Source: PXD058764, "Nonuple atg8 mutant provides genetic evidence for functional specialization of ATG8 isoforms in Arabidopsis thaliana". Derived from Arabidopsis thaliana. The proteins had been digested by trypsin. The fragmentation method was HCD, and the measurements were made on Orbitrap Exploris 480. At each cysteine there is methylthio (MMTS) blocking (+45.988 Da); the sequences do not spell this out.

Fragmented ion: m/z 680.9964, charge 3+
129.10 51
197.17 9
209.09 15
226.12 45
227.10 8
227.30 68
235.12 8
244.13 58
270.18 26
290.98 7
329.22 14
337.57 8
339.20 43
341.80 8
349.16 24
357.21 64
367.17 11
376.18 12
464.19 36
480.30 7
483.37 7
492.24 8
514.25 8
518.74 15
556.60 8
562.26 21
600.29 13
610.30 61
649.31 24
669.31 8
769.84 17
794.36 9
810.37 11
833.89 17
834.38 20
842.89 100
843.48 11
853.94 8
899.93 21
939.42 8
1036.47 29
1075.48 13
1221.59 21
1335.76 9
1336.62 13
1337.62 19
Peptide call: DKLPGGHN[Deamidated]GKPEAEPHNDK
Assignment confidence: 0.98
Mass error: +0.6 ppm
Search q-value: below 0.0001
Observed mass: 2039.967 Da
Residues the ladder does not order: D1-K2, G5-H7, G9-K10, A13-E14, P15-H16, N17-K19
Fragment assignments:
* 129.10 = y1-H2O
* 226.12 = b2-H2O
* 227.10 = b2-NH3
* 235.12 = int PH
* 244.13 = b2
* 329.22 = a3
* 339.20 = b3-H2O
* 349.16 = int PHN
* 357.21 = b3
* 376.18 = y3
* 464.19 = int PHND
* 518.74 = y9^2
* 562.26 = y16^3
* 610.30 = y5
* 794.36 = y15^2
* 810.37 = y7
* 833.89 = y16-H2O^2
* 834.38 = y16-NH3^2
* 842.89 = y16^2
* 939.42 = y8
* 1036.47 = y9
* 1221.59 = y11
* 1336.62 = y12
* 1337.62 = y12 iso1